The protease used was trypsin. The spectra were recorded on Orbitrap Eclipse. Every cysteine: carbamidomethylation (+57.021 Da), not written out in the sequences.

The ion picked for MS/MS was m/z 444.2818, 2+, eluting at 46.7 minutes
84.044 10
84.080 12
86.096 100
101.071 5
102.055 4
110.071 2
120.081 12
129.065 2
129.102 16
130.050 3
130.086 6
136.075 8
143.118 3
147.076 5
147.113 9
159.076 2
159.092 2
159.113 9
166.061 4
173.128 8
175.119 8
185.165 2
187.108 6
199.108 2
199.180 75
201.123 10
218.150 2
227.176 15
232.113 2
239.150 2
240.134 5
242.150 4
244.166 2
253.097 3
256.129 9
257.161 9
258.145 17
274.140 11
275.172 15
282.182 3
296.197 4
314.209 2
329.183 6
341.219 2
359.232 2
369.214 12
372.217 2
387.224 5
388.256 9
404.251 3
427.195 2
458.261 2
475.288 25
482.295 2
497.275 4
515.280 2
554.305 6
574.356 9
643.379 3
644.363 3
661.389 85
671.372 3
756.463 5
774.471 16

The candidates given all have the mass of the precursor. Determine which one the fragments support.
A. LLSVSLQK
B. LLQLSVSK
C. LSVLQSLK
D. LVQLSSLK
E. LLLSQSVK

LLSVSLQK, labeled A. Counting the matched b and y ions gives 9 for A, 4 for B, 4 for C, 3 for D and 4 for E.

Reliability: 99%
Ion assignments: imm Q-NH3 (84.044), imm K-NH3 (84.080), imm L/I (86.096), imm Q (101.071), y1-H2O (129.102), y1-NH3 (130.086), y1 (147.113), internal-SV-CO (159.113), internal-LS-CO (173.128), internal-SV (187.108), a2 (199.180), internal-LS (201.123), b2 (227.176), internal-LQ (242.150), internal-SVS-H2O (256.129), y2-H2O (257.161), y2-NH3 (258.145), internal-SVS (274.140), y2 (275.172), b3-H2O (296.197), b3 (314.209), internal-SLQ (329.183), internal-LSVS (387.224), y3 (388.256), y4-NH3 (458.261), y4 (475.288), b5-H2O (482.295), y5 (574.356), y6-H2O (643.379), y6-NH3 (644.363), y6 (661.389), y7-H2O (756.463), y7 (774.471)